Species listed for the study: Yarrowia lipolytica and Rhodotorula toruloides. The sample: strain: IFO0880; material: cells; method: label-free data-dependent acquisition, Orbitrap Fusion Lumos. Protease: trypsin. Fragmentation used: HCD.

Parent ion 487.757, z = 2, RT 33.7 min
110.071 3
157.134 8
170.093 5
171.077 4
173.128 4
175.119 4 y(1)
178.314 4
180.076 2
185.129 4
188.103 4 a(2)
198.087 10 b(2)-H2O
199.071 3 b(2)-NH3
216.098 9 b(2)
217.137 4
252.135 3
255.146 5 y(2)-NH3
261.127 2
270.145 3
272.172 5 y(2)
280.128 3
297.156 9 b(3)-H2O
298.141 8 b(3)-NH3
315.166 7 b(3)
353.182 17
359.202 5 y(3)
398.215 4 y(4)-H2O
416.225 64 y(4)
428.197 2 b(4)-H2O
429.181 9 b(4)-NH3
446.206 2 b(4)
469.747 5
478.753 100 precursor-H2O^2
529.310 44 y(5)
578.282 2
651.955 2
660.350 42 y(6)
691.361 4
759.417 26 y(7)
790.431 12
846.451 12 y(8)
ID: QSVMLGSPR 0.99
Elemental formula: C40H71N13O13S | Calculated monoisotopic mass: 973.5015 Da | Intensity explained: 80% | Bond coverage: 8 of 8 | Residues the ladder does not order: none